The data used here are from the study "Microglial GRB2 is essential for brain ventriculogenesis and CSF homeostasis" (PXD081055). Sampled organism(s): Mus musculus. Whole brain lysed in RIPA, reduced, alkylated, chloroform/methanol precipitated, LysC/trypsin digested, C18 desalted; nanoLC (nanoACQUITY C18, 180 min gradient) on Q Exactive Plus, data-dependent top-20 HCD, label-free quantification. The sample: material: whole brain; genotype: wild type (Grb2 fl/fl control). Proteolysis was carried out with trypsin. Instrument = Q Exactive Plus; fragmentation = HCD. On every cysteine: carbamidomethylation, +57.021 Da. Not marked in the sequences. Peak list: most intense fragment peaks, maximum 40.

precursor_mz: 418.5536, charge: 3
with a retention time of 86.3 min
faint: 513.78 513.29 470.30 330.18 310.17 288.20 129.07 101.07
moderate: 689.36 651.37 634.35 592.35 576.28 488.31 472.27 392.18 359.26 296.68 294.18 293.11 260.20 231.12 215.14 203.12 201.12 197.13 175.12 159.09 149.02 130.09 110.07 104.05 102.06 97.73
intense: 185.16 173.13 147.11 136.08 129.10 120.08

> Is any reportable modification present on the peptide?
The answer is no.

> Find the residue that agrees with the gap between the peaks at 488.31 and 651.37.
Delta = 163.06; match: tyrosine (Y) (residue mass 163.06).

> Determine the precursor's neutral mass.
1252.639 Da, obtained as 3 × (m/z − 1.00728).

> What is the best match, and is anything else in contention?
MVVDSAYEVIK
Estimated confidence: 99%

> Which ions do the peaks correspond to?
[(102.06, "immonium E"), (104.05, "immonium M"), (129.10, "y1-18"), (130.09, "y1-17"), (136.08, "immonium Y"), (147.11, "y1"), (203.12, "a2"), (231.12, "b2"), (260.20, "y2"), (293.11, "int(YE)"), (330.18, "b3"), (359.26, "y3"), (392.18, "int(YEV)"), (470.30, "y4-18"), (488.31, "y4"), (651.37, "y5")]

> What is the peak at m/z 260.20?
m/z 260.20 is assigned as y2, that is, the last 2 residues (IK), charge 1+.

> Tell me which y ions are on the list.
y1, y2, y3, y4 and y5.

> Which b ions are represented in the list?
b2 and b3.

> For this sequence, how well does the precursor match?
m/z (calc) = 418.5531; error = +1.3 ppm.